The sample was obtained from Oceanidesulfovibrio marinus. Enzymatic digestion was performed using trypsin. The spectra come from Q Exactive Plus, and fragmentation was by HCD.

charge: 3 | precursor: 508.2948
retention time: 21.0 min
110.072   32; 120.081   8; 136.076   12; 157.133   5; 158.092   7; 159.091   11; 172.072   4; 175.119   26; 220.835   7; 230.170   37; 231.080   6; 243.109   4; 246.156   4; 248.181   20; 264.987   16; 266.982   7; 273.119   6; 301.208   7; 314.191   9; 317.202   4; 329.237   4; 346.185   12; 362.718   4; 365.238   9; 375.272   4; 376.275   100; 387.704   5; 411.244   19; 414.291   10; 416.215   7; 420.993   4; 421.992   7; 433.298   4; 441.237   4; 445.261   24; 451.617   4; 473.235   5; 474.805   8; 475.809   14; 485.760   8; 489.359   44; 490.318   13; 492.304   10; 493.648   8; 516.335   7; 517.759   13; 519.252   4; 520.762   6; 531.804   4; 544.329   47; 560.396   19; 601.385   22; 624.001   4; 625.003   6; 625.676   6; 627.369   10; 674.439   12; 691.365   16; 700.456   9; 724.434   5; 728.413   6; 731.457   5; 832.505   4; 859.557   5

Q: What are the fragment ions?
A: y1 at 376.275, y2 at 489.359, y3 at 560.396, y4 at 674.439, y5 at 731.457, y6 at 832.505, b1 at 317.202, b2 at 445.261, b3 at 544.329, b4 at 691.365, b4-CH4SO at 627.369, b5-CH4SO at 728.413, a3 at 516.335, int(GNA) at 243.109, int(TGN) at 273.119, cleaved tag at 230.170

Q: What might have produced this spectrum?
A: (tmt)-SQVM(ox)TGNAIK(tmt) - 0.99

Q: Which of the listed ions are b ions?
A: b1, b2, b3 and b4.

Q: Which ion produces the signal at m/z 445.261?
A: The ion b2 gives the peak at m/z 445.261; it corresponds to the first 2 residues (SQ), charge 1+.